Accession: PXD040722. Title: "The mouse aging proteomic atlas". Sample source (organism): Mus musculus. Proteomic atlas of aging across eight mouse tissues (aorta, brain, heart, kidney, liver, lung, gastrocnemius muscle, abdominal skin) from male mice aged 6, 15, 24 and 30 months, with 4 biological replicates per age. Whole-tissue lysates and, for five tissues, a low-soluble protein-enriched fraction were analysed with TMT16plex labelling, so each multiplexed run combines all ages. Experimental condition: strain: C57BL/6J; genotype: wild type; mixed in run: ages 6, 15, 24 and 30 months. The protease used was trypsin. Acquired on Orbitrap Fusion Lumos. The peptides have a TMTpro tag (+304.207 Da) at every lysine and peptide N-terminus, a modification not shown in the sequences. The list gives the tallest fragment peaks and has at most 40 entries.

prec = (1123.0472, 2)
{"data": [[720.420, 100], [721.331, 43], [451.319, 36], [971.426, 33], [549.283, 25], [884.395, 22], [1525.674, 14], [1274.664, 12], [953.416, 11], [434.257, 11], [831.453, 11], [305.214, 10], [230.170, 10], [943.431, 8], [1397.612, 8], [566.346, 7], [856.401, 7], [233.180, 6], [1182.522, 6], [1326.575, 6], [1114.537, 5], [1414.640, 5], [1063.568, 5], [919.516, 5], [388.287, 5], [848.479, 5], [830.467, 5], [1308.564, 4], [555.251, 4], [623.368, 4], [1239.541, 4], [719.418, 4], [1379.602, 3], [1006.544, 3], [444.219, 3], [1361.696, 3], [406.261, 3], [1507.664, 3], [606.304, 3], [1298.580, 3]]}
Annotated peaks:
* 451.319 = y_1 +K
* 566.346 = y_2 +D
* 623.368 = y_3 +G
* 720.420 = y_4 +P
* 848.479 = y_5 +Q
* 919.516 = y_6 +A
* 1006.544 = y_7 +S
* 1063.568 = y_8 +G
* 1274.664 = y_10 +PN
* 1361.696 = y_11 +S
* 434.257 = b_1 +E
* 549.283 = b_2 +D
* 606.304 = b_3 +G
* 721.331 = b_4 +D
* 884.395 = b_5 +Y
* 971.426 = b_6 +S
* 1182.522 = b_8 +PN
* 1239.541 = b_9 +G
* 1326.575 = b_10 +S
* 1397.612 = b_11 +A
* 1525.674 = b_12 +Q
* 830.467 = y_5-H2O
* 831.453 = y_5-NH3
* 953.416 = b_6-H2O
* 1308.564 = b_10-H2O
* 1379.602 = b_11-H2O
* 1507.664 = b_12-H2O
* 406.261 = a_1
* 856.401 = a_5
* 943.431 = a_6
* 1298.580 = a_10
* 1114.537 = precursor-NH3 2+
* 555.251 = int(PNGSAQ)
* 305.214 = intact tag
Matches:
#1 EDGDYSPNGSAQPGDK, 0.99
Mods: only the fixed ones; Elemental formula: C82[13C]14H147N21[15N]4O36; Calculated monoisotopic mass: 2244.0792 Da; Precursor mass error: +0.3 ppm; Bonds covered: 14 of 15; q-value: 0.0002; Organism: Mus musculus